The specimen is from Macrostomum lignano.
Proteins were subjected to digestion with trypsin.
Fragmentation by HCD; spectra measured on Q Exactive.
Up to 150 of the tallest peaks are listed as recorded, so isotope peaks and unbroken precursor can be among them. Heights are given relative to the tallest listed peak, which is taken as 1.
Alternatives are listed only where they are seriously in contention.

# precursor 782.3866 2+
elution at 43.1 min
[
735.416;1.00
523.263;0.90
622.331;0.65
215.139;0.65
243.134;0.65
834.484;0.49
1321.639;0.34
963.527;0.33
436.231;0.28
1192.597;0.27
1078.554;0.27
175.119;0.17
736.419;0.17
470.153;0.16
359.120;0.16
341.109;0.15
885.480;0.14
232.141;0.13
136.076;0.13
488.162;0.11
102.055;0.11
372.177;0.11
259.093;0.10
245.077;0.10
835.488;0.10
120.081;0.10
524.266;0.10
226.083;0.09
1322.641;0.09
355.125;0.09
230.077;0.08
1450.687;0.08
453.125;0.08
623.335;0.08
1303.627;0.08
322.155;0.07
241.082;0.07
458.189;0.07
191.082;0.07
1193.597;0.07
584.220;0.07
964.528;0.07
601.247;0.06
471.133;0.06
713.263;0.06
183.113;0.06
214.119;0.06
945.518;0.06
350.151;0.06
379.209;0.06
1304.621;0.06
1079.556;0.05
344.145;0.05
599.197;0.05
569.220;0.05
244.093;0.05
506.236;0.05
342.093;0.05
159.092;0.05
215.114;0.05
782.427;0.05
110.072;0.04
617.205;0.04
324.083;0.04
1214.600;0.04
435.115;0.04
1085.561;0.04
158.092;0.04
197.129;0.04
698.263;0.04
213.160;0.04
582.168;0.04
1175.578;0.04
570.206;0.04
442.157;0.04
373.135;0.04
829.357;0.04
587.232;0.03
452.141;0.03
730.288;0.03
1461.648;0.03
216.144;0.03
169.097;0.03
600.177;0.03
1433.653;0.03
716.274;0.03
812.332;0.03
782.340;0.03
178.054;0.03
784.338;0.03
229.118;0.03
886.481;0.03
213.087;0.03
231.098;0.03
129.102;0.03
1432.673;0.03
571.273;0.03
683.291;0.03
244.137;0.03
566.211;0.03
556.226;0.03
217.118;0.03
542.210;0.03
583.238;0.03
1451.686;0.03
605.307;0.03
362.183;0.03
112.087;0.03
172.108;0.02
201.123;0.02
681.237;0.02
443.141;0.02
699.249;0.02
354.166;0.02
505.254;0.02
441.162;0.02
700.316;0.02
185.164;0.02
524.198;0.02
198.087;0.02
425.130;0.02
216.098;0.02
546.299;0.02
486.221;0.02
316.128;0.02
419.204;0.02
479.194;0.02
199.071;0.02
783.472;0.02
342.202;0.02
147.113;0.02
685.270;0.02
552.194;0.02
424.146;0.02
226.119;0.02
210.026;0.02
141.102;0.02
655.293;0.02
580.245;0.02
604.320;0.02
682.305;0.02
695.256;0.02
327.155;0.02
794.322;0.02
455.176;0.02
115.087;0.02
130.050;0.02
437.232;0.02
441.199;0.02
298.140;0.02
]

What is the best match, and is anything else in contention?
IEENDEVLVSGFGR
Conf.: 0.99
Could also be: none close

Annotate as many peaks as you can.
y7 735.42; y5 523.26; y6 622.33; a2 215.14; b2 243.13; y8 834.48; y12 1321.64; y9 963.53; y4 436.23; y11 1192.60; y10 1078.55; y1 175.12; y7 iso1 736.42; internal-END 359.12; internal-END-H2O 341.11; y2 232.14; internal-EEND 488.16; Imm-E 102.06; b3 372.18; internal-EE 259.09; internal-DE 245.08; y8 iso1 835.49; Imm-F 120.08; y5 iso1 524.27; internal-EN-H2O 226.08; y12 iso1 1322.64; internal-EEN-H2O 355.13; internal-ND 230.08; y13 1450.69; y6 iso1 623.34; y12-H2O 1303.63; internal-EE-H2O 241.08; internal-NDEV 458.19; y11 iso1 1193.60; b5-NH3 584.22; y9 iso1 964.53; b5 601.25; b6-NH3 713.26; y9-H2O 945.52; y3 379.21; y12-H2O iso1 1304.62; y10 iso1 1079.56; internal-DEV 344.15; internal-EN 244.09; y5-NH3 506.24; y2-NH3 215.11; y1-NH3 158.09; internal-VL 213.16; y11-NH3 1175.58; internal-EEN 373.14; b7 829.36; b6 730.29; a2 iso1 216.14; y13-NH3 1433.65; b7-NH3 812.33; internal-EV 229.12; internal-EE-CO 231.10; y13-H2O 1432.67; b2 iso1 244.14; b5-H2O 583.24; y13 iso1 1451.69; y6-NH3 605.31; y3-NH3 362.18; Imm-R-NH3 112.09; internal-EV-CO 201.12; b3-H2O 354.17; y5-H2O 505.25; internal-VL-CO 185.16; internal-EN-CO 216.10; b4 486.22; y4-NH3 419.20; internal-EVL 342.20; y6-H2O 604.32; y4 iso1 437.23